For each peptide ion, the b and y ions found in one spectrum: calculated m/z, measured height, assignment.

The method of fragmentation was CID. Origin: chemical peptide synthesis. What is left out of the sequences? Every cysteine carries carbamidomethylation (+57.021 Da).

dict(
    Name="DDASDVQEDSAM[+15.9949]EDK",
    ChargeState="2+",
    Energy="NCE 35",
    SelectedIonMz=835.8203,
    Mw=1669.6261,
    mass_to_charge=np.array([262.140, 302.098, 389.130, 391.182, 470.682, 504.157, 534.711, 538.218, 603.226, 609.255, 685.275, 696.287, 720.793, 731.284, 811.314, 860.327, 940.356, 975.354, 1062.386, 1068.415, 1133.423, 1167.483, 1280.458, 1282.510, 1369.542, 1409.501, 1524.528]),
    int=np.array([2, 5, 7, 6, 2, 12, 2, 16, 45, 12, 14, 24, 21, 21, 37, 17, 58, 13, 6, 100, 8, 25, 10, 17, 11, 5, 5]),
    assignment=["y(2)", "b(3)", "b(4)", "y(3)", "y(8)(2+)", "b(5)", "y(9)(2+)", "y(4)", "b(6)", "y(5)", "y(12)(2+)", "y(6)", "y(13)(2+)", "b(7)", "y(7)", "b(8)", "y(8)", "b(9)", "b(10)", "y(9)", "b(11)", "y(10)", "b(12)", "y(11)", "y(12)", "b(13)", "b(14)"]
)

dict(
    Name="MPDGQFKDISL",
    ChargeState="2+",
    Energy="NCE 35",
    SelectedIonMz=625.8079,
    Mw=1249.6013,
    mass_to_charge=np.array([219.134, 229.101, 344.127, 401.149, 425.737, 447.245, 454.248, 460.203, 511.761, 516.745, 529.208, 560.288, 575.340, 676.276, 722.408, 804.371, 850.467, 907.488, 919.398, 1022.515, 1032.482, 1119.568]),
    int=np.array([11, 3, 3, 2, 2, 1, 2, 6, 4, 12, 9, 100, 7, 6, 9, 6, 2, 6, 6, 6, 28, 11]),
    assignment=["y(2)", "b(2)", "b(3)", "b(4)", "y(7)(2+)", "y(4)", "y(8)(2+)", "b(8)(2+)", "y(9)(2+)", "b(9)(2+)", "b(5)", "y(10)(2+)", "y(5)", "b(6)", "y(6)", "b(7)", "y(7)", "y(8)", "b(8)", "y(9)", "b(9)", "y(10)"]
)

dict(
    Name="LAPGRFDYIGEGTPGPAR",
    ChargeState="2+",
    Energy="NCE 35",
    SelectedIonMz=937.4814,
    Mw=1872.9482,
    mass_to_charge=np.array([400.230, 495.304, 497.283, 598.331, 638.820, 642.372, 655.352, 737.870, 757.399, 766.381, 768.384, 784.395, 796.894, 814.907, 841.416, 845.421, 850.426, 880.939, 920.462, 954.500, 1033.547, 1090.568, 1117.564, 1219.611, 1232.591, 1276.632, 1377.680, 1379.659, 1531.754, 1699.844]),
    int=np.array([1, 4, 14, 2, 2, 2, 39, 1, 85, 3, 1, 5, 2, 4, 17, 21, 2, 5, 12, 11, 6, 4, 100, 39, 10, 4, 12, 16, 3, 6]),
    assignment=["y(4)", "b(5)", "y(5)", "y(6)", "b(12)(2+)", "b(6)", "y(7)", "b(14)(2+)", "b(7)", "b(15)(2+)", "y(14)(2+)", "y(8)", "y(15)(2+)", "b(16)(2+)", "y(9)", "y(16)(2+)", "b(17)(2+)", "y(17)(2+)", "b(8)", "y(10)", "b(9)", "b(10)", "y(11)", "b(11)", "y(12)", "b(12)", "b(13)", "y(13)", "b(15)", "b(17)"]
)

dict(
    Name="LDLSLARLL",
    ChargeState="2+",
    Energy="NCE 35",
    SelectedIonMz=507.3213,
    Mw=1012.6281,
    mass_to_charge=np.array([229.118, 245.186, 336.724, 342.202, 385.232, 393.266, 401.287, 429.234, 441.774, 450.779, 472.324, 542.318, 585.408, 613.356, 672.440, 769.457, 785.524, 882.541, 900.551]),
    int=np.array([21, 15, 1, 16, 14, 31, 29, 26, 33, 8, 100, 29, 55, 11, 67, 34, 52, 28, 7]),
    assignment=["b(2)", "y(2)", "y(6)(2+)", "b(3)", "b(7)(2+)", "y(7)(2+)", "y(3)", "b(4)", "b(8)(2+)", "y(8)(2+)", "y(4)", "b(5)", "y(5)", "b(6)", "y(6)", "b(7)", "y(7)", "b(8)", "y(8)"]
)

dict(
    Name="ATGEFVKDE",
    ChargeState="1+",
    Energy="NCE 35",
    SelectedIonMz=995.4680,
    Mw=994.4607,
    mass_to_charge=np.array([359.156, 391.182, 490.251, 506.225, 605.293, 637.319, 733.388, 766.362, 823.383, 848.415, 924.431]),
    int=np.array([4, 34, 24, 14, 47, 23, 23, 3, 30, 100, 4]),
    assignment=["b(4)", "y(3)", "y(4)", "b(5)", "b(6)", "y(5)", "b(7)", "y(6)", "y(7)", "b(8)", "y(8)"]
)

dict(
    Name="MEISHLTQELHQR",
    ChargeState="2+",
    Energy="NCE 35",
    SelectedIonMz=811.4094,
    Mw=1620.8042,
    mass_to_charge=np.array([261.090, 303.178, 374.174, 405.714, 440.236, 461.206, 512.780, 535.253, 553.320, 581.310, 598.265, 624.826, 660.324, 681.368, 682.363, 711.349, 724.354, 745.889, 911.469, 940.456, 1024.553, 1069.498, 1161.612, 1182.582, 1248.644, 1319.641, 1361.728, 1447.700]),
    int=np.array([5, 12, 3, 1, 28, 3, 2, 3, 33, 39, 19, 51, 1, 60, 34, 45, 3, 11, 100, 9, 58, 20, 18, 23, 14, 14, 3, 7]),
    assignment=["b(2)", "y(2)", "b(3)", "y(6)(2+)", "y(3)", "b(4)", "y(8)(2+)", "b(9)(2+)", "y(4)", "y(9)(2+)", "b(5)", "y(10)(2+)", "b(11)(2+)", "y(11)(2+)", "y(5)", "b(6)", "b(12)(2+)", "y(12)(2+)", "y(7)", "b(8)", "y(8)", "b(9)", "y(9)", "b(10)", "y(10)", "b(11)", "y(11)", "b(12)"]
)

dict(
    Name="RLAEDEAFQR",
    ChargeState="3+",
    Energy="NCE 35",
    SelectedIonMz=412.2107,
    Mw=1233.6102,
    mass_to_charge=np.array([175.119, 225.627, 261.145, 270.192, 293.153, 303.178, 325.666, 341.230, 357.674, 383.180, 393.193, 447.701, 450.246, 466.727, 470.272, 483.220, 521.283, 530.757, 585.299, 650.326, 714.342, 785.379]),
    int=np.array([6, 21, 26, 2, 4, 26, 7, 6, 22, 10, 100, 2, 80, 20, 14, 2, 34, 8, 10, 2, 23, 9]),
    assignment=["y(1)", "y(3)(2+)", "y(4)(2+)", "b(2)", "b(5)(2+)", "y(2)", "y(5)(2+)", "b(3)", "b(6)(2+)", "y(6)(2+)", "b(7)(2+)", "y(7)(2+)", "y(3)", "b(8)(2+)", "b(4)", "y(8)(2+)", "y(4)", "b(9)(2+)", "b(5)", "y(5)", "b(6)", "b(7)"]
)

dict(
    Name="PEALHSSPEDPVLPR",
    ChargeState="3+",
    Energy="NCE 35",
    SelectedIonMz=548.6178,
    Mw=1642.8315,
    mass_to_charge=np.array([227.103, 272.172, 274.645, 291.192, 298.140, 318.161, 348.706, 361.677, 385.256, 410.203, 411.224, 461.753, 474.725, 484.324, 505.269, 532.238, 580.765, 581.377, 617.315, 630.299, 635.315, 673.857, 686.841, 696.404, 709.375, 722.347, 773.897, 825.446, 922.499, 948.442, 1009.531, 1063.469, 1096.563]),
    int=np.array([6, 6, 5, 31, 2, 3, 8, 6, 13, 1, 3, 59, 15, 10, 5, 100, 2, 76, 5, 4, 3, 1, 4, 15, 15, 20, 6, 3, 14, 6, 2, 12, 2]),
    assignment=["b(2)", "y(2)", "b(5)(2+)", "y(5)(2+)", "b(3)", "b(6)(2+)", "y(6)(2+)", "b(7)(2+)", "y(3)", "b(8)(2+)", "b(4)", "y(8)(2+)", "b(9)(2+)", "y(4)", "y(9)(2+)", "b(10)(2+)", "b(11)(2+)", "y(5)", "y(11)(2+)", "b(12)(2+)", "b(6)", "y(12)(2+)", "b(13)(2+)", "y(6)", "y(13)(2+)", "b(7)", "y(14)(2+)", "y(7)", "y(8)", "b(9)", "y(9)", "b(10)", "y(10)"]
)

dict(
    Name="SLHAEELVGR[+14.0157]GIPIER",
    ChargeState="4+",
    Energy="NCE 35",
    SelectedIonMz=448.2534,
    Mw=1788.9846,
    mass_to_charge=np.array([175.119, 201.123, 257.653, 269.635, 304.162, 334.156, 338.182, 375.236, 388.544, 390.698, 409.219, 417.246, 418.251, 426.238, 427.764, 440.232, 456.275, 458.589, 484.944, 505.809, 514.298, 530.630, 538.262, 539.298, 553.801, 562.351, 568.325, 582.312, 627.382, 638.854, 667.305, 687.380, 780.389]),
    int=np.array([3, 3, 71, 3, 9, 8, 22, 17, 3, 44, 3, 100, 5, 37, 4, 27, 85, 2, 1, 95, 60, 4, 5, 3, 4, 28, 3, 47, 5, 34, 19, 1, 20]),
    assignment=["y(1)", "b(2)", "y(4)(2+)", "b(5)(2+)", "y(2)", "b(6)(2+)", "b(3)", "y(10)(3+)", "b(11)(3+)", "b(7)(2+)", "b(4)", "y(3)", "y(11)(3+)", "b(12)(3+)", "y(7)(2+)", "b(8)(2+)", "y(8)(2+)", "b(13)(3+)", "y(13)(3+)", "y(9)(2+)", "y(4)", "y(14)(3+)", "b(5)", "b(15)(3+)", "b(10)(2+)", "y(10)(2+)", "y(15)(3+)", "b(11)(2+)", "y(5)", "b(12)(2+)", "b(6)", "b(13)(2+)", "b(7)"]
)

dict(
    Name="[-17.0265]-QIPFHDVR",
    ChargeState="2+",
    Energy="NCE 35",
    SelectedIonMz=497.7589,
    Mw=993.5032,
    mass_to_charge=np.array([175.119, 263.640, 274.187, 322.176, 337.174, 385.701, 389.214, 410.703, 469.245, 526.273, 606.303, 673.342, 721.330, 770.394, 820.399]),
    int=np.array([7, 5, 100, 3, 1, 92, 14, 3, 2, 18, 8, 7, 96, 4, 4]),
    assignment=["y(1)", "y(4)(2+)", "y(2)", "b(3)", "y(5)(2+)", "y(6)(2+)", "y(3)", "b(7)(2+)", "b(4)", "y(4)", "b(5)", "y(5)", "b(6)", "y(6)", "b(7)"]
)

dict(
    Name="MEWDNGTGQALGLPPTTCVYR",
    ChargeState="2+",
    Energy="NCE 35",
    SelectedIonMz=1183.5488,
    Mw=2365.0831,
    mass_to_charge=np.array([597.281, 698.329, 896.429, 993.482, 1053.507, 1090.426, 1106.566, 1118.029, 1163.588, 1203.510, 1260.531, 1276.672, 1347.709, 1373.615, 1532.789, 1690.858]),
    int=np.array([1, 2, 2, 100, 3, 2, 4, 1, 13, 2, 2, 5, 4, 33, 2, 1]),
    assignment=["y(4)", "y(5)", "y(7)", "y(8)", "y(19)(2+)", "b(10)", "y(9)", "y(20)(2+)", "y(10)", "b(11)", "b(12)", "y(11)", "y(12)", "b(13)", "y(14)", "y(16)"]
)

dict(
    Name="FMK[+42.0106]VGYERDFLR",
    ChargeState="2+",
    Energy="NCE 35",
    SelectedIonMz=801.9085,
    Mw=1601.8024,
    mass_to_charge=np.array([279.116, 288.203, 418.225, 435.271, 449.222, 499.756, 528.267, 548.290, 550.298, 577.801, 584.776, 605.312, 658.311, 662.854, 706.399, 714.853, 728.374, 768.375, 897.417, 998.505, 1053.519, 1055.527, 1154.595, 1168.546, 1315.614, 1428.698, 1455.741]),
    int=np.array([1, 2, 2, 58, 31, 2, 3, 3, 9, 3, 1, 2, 1, 8, 12, 1, 5, 2, 3, 3, 5, 5, 3, 100, 5, 25, 1]),
    assignment=["b(2)", "y(2)", "y(6)(2+)", "y(3)", "b(3)", "y(7)(2+)", "y(8)(2+)", "b(4)", "y(4)", "y(9)(2+)", "b(9)(2+)", "b(5)", "b(10)(2+)", "y(10)(2+)", "y(5)", "b(11)(2+)", "y(11)(2+)", "b(6)", "b(7)", "y(7)", "b(8)", "y(8)", "y(9)", "b(9)", "b(10)", "b(11)", "y(11)"]
)

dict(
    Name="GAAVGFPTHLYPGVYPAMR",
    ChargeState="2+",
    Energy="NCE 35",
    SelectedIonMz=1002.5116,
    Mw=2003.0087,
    mass_to_charge=np.array([356.193, 474.249, 503.261, 583.805, 637.313, 652.334, 684.359, 701.362, 702.858, 736.381, 751.385, 765.891, 793.403, 814.417, 824.919, 838.421, 853.430, 890.455, 902.964, 915.456, 938.482, 951.505, 974.001, 1053.519, 1114.568, 1166.603, 1211.621, 1268.642, 1303.662, 1367.711, 1404.709, 1501.762, 1530.774, 1648.830, 1698.864, 1705.852, 1829.904]),
    int=np.array([1, 11, 4, 3, 14, 5, 1, 2, 3, 2, 23, 2, 6, 4, 14, 14, 23, 100, 17, 3, 19, 36, 7, 63, 50, 26, 2, 1, 14, 13, 5, 61, 12, 3, 1, 8, 4]),
    assignment=["b(5)", "y(4)", "b(6)", "y(10)(2+)", "y(5)", "y(11)(2+)", "b(14)(2+)", "b(8)", "y(12)(2+)", "y(6)", "y(13)(2+)", "b(15)(2+)", "y(7)", "b(16)(2+)", "y(14)(2+)", "b(9)", "y(15)(2+)", "y(8)", "y(16)(2+)", "b(18)(2+)", "y(17)(2+)", "b(10)", "y(18)(2+)", "y(9)", "b(11)", "y(10)", "b(12)", "b(13)", "y(11)", "b(14)", "y(12)", "y(13)", "b(15)", "y(14)", "b(17)", "y(15)", "b(18)"]
)

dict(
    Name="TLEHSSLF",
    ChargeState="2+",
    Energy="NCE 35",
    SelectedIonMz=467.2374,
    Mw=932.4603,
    mass_to_charge=np.array([166.086, 215.139, 279.170, 366.202, 384.698, 416.714, 453.234, 481.241, 568.273, 590.293, 655.305, 719.336, 768.389]),
    int=np.array([49, 9, 8, 2, 6, 2, 4, 3, 2, 2, 12, 24, 100]),
    assignment=["y(1)", "b(2)", "y(2)", "y(3)", "b(7)(2+)", "y(7)(2+)", "y(4)", "b(4)", "b(5)", "y(5)", "b(6)", "y(6)", "b(7)"]
)